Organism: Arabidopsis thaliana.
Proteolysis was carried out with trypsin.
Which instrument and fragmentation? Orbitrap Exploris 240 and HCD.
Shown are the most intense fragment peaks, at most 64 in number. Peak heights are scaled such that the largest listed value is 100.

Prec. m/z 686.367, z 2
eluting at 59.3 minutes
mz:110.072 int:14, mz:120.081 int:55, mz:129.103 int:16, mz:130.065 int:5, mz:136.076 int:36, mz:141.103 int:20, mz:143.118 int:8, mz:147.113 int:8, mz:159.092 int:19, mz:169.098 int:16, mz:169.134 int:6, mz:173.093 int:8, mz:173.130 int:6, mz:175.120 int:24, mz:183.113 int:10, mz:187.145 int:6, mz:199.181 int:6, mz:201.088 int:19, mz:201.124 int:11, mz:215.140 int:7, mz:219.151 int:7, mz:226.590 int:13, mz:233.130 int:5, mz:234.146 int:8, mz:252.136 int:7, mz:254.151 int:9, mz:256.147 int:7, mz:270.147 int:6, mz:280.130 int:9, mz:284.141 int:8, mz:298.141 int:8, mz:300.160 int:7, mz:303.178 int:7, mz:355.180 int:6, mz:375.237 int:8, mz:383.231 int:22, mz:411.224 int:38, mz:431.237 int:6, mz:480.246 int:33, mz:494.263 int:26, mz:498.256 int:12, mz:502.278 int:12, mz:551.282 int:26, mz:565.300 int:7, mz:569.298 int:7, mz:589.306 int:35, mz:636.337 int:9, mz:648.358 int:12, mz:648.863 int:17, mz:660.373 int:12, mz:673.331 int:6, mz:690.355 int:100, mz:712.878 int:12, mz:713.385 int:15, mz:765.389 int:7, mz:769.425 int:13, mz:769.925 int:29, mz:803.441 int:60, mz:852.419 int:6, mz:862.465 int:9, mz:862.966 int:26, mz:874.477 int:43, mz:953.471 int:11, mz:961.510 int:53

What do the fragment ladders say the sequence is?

The precursor ion (m/z 686.367, charge 2+) has a neutral mass of 1370.719 Da.

The y ions, taken from the C-terminus, build up from water plus a proton (19.018):
y1 175.120: +156.102 = R
y2 303.178: +128.058 = Q
y3 431.237: +128.059 = Q
y4 502.278: +71.041 = A
y5 589.306: +87.028 = S
y6 690.355: +101.049 = T
y7 803.441: +113.086 = L/I
y8 874.477: +71.036 = A
y9 961.510: +87.033 = S
MH+ exceeds the last y ion by 410.22, corresponding to a gap that this step does not resolve

b ladder, starting at 1.007 for a proton, read from the N-terminus:
b ion 298.141: +297.134 = a gap that this step does not resolve
b ion 411.224: +113.083 = L/I
b ion 498.256: +87.032 = S
b ion 569.298: +71.042 = A

These singly charged ions give only part of the sequence: {297.134}LSALTSAQQR. Read L as L or I.

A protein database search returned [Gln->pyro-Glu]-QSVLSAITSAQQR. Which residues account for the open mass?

297.134 = [Gln->pyro-Glu]-QSV (calculated 297.132)
Whole peptide: calculated 1370.715 Da, measured 1370.719.

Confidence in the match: 99%
Ions assigned:
173.130,int. LS-CO
175.120,y1+
183.113,int. LS-H2O
187.145,int. IT-CO
201.124,int. LS
215.140,int. IT
270.147,a3+
280.130,b3-H2O+
298.141,b3+
303.178,y2+
383.231,a4+
411.224,b4+
431.237,y3+
480.246,b5-H2O+
498.256,b5+
502.278,y4+
551.282,b6-H2O+
569.298,b6+
589.306,y5+
673.331,y6-NH3+
690.355,y6+
803.441,y7+
874.477,y8+
961.510,y9+